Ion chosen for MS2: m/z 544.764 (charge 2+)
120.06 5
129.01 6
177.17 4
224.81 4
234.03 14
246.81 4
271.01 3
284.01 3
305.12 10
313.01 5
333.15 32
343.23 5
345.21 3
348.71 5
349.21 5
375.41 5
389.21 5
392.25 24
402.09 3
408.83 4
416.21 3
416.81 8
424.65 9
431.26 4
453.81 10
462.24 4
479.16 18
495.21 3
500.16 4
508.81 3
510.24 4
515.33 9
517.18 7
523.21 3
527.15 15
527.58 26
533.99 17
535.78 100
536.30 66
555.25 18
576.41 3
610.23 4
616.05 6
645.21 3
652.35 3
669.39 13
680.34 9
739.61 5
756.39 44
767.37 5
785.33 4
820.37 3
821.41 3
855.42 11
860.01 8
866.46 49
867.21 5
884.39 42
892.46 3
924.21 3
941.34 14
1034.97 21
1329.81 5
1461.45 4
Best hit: FGQSNYSASK - confident
Backbone bonds with an ion: 7 of 9
Protein's organism: Desulfonema magnum
Measured neutral mass: 1087.513 Da
What each peak is: {"234.03": "y2", "392.25": "y4", "555.25": "y5", "669.39": "y6", "756.39": "y7", "884.39": "y8", "941.34": "y9", "333.15": "b3", "533.99": "b5", "855.42": "b8", "129.01": "y1-H2O", "652.35": "y6-NH3", "402.09": "b4-H2O", "517.18": "b5-NH3", "680.34": "b6-NH3", "767.37": "b7-NH3", "177.17": "a2", "305.12": "y3 or a3", "535.78": "precursor-H2O++"}

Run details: organism=Desulfonema magnum str. Montpellier. Sample details: material: cells; medium: benzoate; extract: whole-cell lysate, in-solution tryptic digest (shotgun). Enzyme: trypsin. Instrument used: Bruker Daltonics amaZon series. MS2 resolution: low (0.5 m/z tolerance).